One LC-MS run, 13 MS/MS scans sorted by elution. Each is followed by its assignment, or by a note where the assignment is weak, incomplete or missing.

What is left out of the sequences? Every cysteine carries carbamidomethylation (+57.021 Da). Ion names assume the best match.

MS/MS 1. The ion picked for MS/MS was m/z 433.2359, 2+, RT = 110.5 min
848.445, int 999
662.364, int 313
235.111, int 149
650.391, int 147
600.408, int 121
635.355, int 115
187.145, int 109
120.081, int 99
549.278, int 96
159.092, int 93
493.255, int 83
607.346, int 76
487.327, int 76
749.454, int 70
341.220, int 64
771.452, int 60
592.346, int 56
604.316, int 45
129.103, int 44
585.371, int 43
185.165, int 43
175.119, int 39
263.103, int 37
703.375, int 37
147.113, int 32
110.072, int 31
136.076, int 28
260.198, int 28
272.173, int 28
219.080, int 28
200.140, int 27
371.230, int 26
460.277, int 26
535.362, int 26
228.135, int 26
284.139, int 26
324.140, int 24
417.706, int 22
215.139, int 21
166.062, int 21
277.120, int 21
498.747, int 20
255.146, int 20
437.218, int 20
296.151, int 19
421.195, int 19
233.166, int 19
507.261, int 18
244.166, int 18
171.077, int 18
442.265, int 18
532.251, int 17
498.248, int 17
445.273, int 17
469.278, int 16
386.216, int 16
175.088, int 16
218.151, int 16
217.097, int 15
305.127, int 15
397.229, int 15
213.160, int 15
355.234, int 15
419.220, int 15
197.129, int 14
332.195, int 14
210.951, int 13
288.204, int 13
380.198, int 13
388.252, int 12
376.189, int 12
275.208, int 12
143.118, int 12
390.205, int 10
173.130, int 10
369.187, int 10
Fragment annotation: 147.11 [y1+ +K], 332.20 [y3+ +QG], 445.27 [y4+ +I], 592.35 [y5+ +F], 421.20 [b3+ +CLF], 129.10 [y1-H2O+], 120.08 [immonium F]
Likeliest peptide: CLFIQGK
ID confidence: 0.45
Not ruled out: something else, 0.55

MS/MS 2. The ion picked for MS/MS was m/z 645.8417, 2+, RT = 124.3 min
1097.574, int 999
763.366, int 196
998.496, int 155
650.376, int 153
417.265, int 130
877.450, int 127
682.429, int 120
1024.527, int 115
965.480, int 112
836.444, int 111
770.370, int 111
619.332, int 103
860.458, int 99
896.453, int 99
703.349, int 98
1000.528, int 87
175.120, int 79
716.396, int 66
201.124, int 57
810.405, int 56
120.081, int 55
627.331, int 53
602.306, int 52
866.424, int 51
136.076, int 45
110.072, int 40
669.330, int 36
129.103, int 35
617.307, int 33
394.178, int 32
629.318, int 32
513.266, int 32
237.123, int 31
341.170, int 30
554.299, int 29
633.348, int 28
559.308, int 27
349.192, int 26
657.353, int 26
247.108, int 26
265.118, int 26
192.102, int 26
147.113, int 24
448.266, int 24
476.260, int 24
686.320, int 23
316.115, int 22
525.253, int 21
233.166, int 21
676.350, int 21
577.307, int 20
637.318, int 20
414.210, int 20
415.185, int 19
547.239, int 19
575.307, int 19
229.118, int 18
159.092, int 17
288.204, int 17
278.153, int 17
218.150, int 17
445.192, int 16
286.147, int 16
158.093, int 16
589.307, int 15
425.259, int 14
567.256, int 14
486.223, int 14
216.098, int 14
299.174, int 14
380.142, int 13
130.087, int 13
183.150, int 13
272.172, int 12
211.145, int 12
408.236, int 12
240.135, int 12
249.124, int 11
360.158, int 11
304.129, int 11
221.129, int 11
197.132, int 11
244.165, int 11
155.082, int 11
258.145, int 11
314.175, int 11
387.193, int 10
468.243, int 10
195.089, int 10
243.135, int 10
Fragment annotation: no ion series assigned
Likeliest peptide: unassigned

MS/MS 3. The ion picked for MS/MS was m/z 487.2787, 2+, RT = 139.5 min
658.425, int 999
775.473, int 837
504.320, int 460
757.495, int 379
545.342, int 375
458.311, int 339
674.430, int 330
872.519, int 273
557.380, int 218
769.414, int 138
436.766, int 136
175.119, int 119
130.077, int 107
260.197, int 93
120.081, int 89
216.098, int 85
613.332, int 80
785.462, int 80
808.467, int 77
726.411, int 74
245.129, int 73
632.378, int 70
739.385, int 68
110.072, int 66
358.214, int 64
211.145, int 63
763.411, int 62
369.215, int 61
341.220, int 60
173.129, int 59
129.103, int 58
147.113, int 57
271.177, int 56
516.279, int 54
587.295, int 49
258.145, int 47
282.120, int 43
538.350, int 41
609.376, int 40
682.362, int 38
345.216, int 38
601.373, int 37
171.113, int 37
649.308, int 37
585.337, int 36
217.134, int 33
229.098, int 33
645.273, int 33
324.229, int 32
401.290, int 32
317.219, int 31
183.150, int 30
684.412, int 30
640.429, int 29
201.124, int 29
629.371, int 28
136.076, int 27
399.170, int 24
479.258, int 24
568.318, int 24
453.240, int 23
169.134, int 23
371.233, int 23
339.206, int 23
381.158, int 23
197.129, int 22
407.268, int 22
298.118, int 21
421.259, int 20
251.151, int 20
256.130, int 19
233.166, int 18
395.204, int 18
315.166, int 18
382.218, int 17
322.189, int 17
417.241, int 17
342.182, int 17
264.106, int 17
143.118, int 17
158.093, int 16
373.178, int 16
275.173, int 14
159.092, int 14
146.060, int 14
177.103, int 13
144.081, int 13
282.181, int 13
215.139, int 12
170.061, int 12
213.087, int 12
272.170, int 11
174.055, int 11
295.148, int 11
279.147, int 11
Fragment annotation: 175.12 [y1+ +R], 401.29 [y3+ +LL], 458.31 [y4+ +G], 557.38 [y5+ +V], 658.43 [y6+ +T], 158.09 [y1-NH3+], 271.18 [y2-NH3+], 298.12 [b2-H2O+], 399.17 [b3-H2O+], 258.15 [internal-TVG], 371.23 [internal-TVGL], 159.09 [immonium W]
Likeliest peptide: EWTVGLLR
ID confidence: 0.85
Not ruled out: something else, 0.15
Calculated monoisotopic mass: 972.5393 Da
Probable second peptide in the scan: VPTGLPFIK, 2+, precursor 486.30. Ions: 147.11 [y1+], 197.13 [b2+], 260.20 [y2+], 407.27 [y3+], 504.32 [y4+], 674.43 [y6+], 775.47 [y7+]

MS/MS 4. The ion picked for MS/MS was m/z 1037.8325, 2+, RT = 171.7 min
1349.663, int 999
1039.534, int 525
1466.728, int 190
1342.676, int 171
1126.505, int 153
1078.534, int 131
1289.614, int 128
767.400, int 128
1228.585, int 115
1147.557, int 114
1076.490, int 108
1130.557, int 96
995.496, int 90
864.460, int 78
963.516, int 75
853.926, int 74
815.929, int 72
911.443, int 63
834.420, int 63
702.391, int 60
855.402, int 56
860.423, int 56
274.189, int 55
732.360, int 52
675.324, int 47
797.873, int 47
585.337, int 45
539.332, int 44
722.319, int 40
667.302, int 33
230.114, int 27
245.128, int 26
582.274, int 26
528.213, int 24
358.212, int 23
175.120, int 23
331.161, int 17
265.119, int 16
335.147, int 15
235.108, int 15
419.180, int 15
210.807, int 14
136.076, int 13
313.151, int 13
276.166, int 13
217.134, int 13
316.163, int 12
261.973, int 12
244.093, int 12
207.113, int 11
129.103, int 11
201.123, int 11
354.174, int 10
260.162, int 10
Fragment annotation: no ion series assigned
Likeliest peptide: not identified

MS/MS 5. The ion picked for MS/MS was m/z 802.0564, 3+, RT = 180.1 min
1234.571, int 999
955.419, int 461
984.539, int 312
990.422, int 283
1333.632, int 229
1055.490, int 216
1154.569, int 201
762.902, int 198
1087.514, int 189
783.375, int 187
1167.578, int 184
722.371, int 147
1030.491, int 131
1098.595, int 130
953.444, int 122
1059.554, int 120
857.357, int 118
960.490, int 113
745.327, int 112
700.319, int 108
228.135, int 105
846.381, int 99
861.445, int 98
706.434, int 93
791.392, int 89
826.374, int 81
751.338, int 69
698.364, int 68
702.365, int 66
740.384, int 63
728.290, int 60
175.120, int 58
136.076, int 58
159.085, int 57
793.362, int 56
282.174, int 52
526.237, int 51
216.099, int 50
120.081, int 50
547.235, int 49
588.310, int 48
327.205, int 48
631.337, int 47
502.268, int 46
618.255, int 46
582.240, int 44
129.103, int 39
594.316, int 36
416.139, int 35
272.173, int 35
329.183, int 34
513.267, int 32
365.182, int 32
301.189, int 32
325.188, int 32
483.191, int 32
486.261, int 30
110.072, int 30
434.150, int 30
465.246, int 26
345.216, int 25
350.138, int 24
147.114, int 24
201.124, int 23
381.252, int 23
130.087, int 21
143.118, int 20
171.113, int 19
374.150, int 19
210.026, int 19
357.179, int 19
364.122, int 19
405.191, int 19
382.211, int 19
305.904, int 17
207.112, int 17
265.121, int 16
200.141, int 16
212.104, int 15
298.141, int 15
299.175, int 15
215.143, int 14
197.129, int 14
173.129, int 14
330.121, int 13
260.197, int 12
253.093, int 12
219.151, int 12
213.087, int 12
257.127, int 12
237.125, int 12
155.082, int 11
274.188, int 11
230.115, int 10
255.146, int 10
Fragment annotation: 175.12 [y1+ +R], 1087.51 [y9+], 1234.57 [y10+ +F], 1333.63 [y11+ +V], 793.36 [y13++ +DH], 228.14 [b2+ +LN], 327.21 [b3+ +V], 1030.49 [y17-H2O++], 200.14 [a2+], 110.07 [immonium H], 120.08 [immonium F], 136.08 [immonium Y]
Likeliest peptide: LNVVYTEDHVFSSDYYSPLR
ID confidence: 0.50
Not ruled out: something else, 0.50

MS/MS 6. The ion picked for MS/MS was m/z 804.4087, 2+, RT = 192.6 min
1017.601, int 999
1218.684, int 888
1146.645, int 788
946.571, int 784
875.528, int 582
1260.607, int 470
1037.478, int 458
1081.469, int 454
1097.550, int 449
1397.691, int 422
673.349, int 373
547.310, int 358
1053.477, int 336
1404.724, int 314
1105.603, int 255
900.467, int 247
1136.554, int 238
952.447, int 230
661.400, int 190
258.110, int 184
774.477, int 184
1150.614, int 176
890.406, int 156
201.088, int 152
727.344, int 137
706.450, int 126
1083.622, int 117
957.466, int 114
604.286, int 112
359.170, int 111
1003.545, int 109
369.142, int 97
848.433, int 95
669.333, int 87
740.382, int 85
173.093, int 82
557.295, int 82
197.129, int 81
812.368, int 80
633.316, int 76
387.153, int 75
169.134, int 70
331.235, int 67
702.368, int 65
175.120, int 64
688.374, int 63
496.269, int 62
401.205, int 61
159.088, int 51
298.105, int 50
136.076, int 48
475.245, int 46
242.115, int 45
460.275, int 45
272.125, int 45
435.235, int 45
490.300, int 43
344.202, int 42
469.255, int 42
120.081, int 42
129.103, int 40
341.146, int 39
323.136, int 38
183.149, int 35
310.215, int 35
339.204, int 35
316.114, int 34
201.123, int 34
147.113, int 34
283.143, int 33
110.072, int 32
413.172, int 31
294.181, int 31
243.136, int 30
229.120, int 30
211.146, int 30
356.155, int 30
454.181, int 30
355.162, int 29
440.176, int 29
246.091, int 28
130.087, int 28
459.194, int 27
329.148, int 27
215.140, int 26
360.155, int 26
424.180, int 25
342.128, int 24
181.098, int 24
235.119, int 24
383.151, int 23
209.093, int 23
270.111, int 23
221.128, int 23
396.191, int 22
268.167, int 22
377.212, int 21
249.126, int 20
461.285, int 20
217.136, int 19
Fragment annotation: no ion series assigned
Likeliest peptide: no peptide assigned

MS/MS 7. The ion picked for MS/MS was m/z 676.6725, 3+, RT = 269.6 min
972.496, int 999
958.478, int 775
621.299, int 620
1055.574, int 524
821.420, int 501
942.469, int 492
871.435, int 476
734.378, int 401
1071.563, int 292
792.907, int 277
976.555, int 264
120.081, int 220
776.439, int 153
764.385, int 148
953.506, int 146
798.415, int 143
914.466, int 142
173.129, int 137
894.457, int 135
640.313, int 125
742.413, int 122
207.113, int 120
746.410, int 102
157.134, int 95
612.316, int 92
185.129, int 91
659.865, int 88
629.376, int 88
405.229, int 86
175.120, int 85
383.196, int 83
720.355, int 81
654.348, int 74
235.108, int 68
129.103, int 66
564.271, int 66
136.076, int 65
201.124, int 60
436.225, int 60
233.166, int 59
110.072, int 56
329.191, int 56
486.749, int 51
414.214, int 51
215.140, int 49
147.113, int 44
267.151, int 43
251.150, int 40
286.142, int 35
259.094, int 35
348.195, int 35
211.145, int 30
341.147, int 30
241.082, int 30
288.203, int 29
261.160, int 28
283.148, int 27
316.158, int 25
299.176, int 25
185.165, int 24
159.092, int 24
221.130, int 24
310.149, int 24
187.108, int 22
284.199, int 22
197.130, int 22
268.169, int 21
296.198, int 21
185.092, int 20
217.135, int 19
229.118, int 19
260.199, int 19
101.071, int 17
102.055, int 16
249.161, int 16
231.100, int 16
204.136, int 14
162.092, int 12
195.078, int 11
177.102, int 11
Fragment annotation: 175.12 [y1+ +R], 405.23 [y3+ +MV], 621.30 [y5+ +TD], 821.42 [y7+ +TV], 958.48 [y8+ +H], 1071.56 [y9+ +L], 185.13 [b2+ +AL], 157.13 [a2+], 286.14 [internal-AVD], 383.20 [internal-PAVD], 102.06 [immonium E], 110.07 [immonium H]
Likeliest peptide: ALEEPAVDMLHTVTDMVR via the M+1 peak
ID confidence: 0.90
Not ruled out: none close
Calculated monoisotopic mass: 2025.9863 Da

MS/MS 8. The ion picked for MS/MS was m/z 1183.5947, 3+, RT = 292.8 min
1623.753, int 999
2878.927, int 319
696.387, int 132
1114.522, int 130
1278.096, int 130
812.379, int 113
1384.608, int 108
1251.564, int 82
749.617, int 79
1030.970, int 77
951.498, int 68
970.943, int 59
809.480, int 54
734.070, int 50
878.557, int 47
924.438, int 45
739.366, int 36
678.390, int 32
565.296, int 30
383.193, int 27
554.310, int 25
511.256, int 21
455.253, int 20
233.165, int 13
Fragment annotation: no ion series assigned
Likeliest peptide: PSTSSHSRQISGSLGLGAQPSPAAAPSGVQTESRSR
ID confidence: 0.35
Not ruled out: ISVPSCYGGIGAPVSRQVPASHDSELMAFMTRK, 0.20; something else, 0.45
The fragments do not clearly separate these candidates.

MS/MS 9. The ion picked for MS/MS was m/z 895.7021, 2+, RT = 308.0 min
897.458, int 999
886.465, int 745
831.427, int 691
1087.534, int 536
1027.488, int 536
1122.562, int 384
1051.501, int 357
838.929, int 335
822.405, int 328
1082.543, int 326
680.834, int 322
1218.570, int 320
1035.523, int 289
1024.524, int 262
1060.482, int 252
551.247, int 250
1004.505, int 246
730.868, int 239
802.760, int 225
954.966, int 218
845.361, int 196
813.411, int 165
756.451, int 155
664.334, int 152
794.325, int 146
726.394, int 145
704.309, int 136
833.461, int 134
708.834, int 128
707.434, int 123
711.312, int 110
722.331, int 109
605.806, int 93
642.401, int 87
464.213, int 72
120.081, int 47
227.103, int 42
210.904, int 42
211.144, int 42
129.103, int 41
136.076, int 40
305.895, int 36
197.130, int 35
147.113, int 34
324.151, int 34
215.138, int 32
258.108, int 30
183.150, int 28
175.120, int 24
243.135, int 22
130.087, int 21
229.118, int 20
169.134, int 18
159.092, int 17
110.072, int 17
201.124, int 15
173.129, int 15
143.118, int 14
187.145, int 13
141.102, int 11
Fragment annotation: no ion series assigned
Likeliest peptide: no confident match

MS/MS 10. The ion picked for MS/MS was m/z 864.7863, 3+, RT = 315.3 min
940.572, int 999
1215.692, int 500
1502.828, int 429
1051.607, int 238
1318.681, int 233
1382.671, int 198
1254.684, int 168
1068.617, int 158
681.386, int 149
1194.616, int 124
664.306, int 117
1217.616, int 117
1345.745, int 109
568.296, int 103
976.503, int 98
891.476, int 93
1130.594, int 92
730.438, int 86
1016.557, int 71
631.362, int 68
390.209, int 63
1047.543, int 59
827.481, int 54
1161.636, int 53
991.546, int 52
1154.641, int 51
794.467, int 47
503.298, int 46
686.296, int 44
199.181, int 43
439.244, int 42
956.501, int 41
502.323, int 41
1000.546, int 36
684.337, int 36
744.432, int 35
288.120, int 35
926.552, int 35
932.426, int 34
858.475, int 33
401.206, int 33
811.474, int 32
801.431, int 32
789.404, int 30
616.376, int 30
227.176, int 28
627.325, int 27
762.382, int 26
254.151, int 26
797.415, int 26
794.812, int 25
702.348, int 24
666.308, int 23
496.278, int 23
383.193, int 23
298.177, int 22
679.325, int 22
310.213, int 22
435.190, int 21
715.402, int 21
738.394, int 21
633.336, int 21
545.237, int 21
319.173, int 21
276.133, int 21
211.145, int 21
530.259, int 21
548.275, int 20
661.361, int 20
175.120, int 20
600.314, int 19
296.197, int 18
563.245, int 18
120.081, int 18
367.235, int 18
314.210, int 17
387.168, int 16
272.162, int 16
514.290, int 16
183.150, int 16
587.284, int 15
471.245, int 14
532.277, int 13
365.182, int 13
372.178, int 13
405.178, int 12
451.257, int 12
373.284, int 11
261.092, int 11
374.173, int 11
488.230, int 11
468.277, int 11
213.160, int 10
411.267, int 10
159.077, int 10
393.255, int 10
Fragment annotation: no ion series assigned
Likeliest peptide: unassigned
A peptide near this m/z would explain some peaks: GTLMELGISPIVTSGM[Oxidation]VM[Oxidation]QLLAGSR, 3+, precursor 865.12. Ions: 159.08 [b2+], 175.12 [y1+], 272.16 [b3+], 319.17 [y3+], 390.21 [y4+], 503.30 [y5+], 616.38 [y6+], 702.35 [b7+], 744.43 [y7+], 891.48 [y8+], 1382.67 [y13+]

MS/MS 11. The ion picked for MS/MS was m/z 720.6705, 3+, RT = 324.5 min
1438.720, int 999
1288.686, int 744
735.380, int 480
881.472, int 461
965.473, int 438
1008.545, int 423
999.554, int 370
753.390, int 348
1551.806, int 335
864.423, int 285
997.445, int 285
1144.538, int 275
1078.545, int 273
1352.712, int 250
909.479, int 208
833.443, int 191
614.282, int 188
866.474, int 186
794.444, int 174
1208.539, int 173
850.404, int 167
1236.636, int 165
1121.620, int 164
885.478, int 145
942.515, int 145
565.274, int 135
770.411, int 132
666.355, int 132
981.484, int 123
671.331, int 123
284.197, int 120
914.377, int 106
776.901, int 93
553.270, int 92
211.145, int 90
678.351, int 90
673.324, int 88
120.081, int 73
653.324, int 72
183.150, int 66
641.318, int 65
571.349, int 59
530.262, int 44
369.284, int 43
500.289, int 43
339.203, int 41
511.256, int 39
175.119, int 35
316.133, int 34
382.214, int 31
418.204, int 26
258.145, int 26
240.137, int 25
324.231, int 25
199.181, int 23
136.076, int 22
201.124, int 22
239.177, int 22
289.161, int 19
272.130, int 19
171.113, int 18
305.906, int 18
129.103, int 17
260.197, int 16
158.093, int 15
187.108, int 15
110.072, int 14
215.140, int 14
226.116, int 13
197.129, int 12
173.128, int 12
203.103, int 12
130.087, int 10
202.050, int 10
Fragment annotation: 794.44 [y6+], 850.40 [y16++], 129.10 [y1-H2O+], 130.09 [y1-NH3+], 1236.64 [y11-H2O+], 120.08 [immonium F]
Likeliest peptide: CGVSGGSGDEAGNAFFESKRK
ID confidence: 0.25
Not ruled out: TTYKTTGTPEESEKTEDSR, 0.05; something else, 0.70
The fragments do not clearly separate these candidates.
Probable second peptide in the scan: AAVDGVSAVVPLLTEGIFENR, 3+, precursor 719.72. Ions: 175.12 [y1+], 289.16 [y2+], 418.20 [y3+], 565.27 [y4+], 735.38 [y6+], 864.42 [y7+], 965.47 [y8+], 1288.69 [y11+]

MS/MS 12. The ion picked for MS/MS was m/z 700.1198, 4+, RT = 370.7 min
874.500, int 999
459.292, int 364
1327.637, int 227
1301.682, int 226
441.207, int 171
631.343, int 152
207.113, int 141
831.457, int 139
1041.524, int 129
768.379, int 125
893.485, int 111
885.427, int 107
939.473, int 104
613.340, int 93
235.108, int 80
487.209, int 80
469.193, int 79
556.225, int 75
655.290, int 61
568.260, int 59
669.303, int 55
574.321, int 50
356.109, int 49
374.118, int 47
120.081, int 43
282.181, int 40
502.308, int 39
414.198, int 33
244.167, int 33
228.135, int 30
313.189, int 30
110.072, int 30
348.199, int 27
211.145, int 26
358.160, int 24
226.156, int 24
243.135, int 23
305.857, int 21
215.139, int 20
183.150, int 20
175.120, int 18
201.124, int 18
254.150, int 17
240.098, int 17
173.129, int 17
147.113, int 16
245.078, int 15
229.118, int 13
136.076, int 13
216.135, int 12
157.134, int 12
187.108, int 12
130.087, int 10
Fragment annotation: 147.11 [y1+ +K], 459.29 [y4+ +PSK], 574.32 [y5+ +D], 831.46 [y7+ +EK], 245.08 [b2+ +ED], 374.12 [b3+ +E], 487.21 [b4+ +I], 130.09 [y1-NH3+], 356.11 [b3-H2O+], 469.19 [b4-H2O+], 568.26 [b5-H2O+], 655.29 [b6-H2O+], 768.38 [b7-H2O+], 313.19 [internal-QAL], 358.16 [internal-DEI], 414.20 [internal-QGLD]
Likeliest peptide: EDEIVSLVQALEQGLDQVEKDPSKK
ID confidence: 0.90
Not ruled out: none close
Calculated monoisotopic mass: 2796.4393 Da
From protein: Putative eIF4-gamma/eIF5/eIF2b-epsilon carboxy-terminal domain protein (BN1205_100380, B9PJ24)

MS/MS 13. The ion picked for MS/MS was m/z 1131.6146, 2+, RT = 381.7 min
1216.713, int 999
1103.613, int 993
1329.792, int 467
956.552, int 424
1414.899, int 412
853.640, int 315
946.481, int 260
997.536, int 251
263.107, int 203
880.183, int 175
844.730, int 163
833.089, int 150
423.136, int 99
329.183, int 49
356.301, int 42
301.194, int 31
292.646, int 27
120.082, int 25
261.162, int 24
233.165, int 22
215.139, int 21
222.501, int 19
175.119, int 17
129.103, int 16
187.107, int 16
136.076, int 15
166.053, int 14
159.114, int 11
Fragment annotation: 175.12 [y1+ +R], 956.55 [y10+], 1103.61 [y11+ +F], 1216.71 [y12+ +L], 1329.79 [y13+ +L], 261.16 [b2+ +LF], 233.17 [a2+], 159.11 [internal-SV-CO], 187.11 [internal-SV], 120.08 [immonium F]
Likeliest peptide: LFSVDDQQLLFEAAGVLLGAR
ID confidence: 0.90
Not ruled out: none close
Calculated monoisotopic mass: 2261.2056 Da

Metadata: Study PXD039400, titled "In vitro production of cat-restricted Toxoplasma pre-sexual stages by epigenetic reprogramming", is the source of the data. Species in the dataset: Homo sapiens and Toxoplasma gondii RH. The sample: strain: RH AP2XII-1 mAID / AP2XI-2 mAID; material: infected human foreskin fibroblast cells; genotype: AP2XII-1 and AP2XI-2 conditional double knockdown (auxin-inducible degron); treatment: indole-3-acetic acid (AP2 depletion); time: 48 h; medium: DMEM with 10% fetal bovine serum. Proteins were digested with trypsin. Which instrument? Q Exactive HF.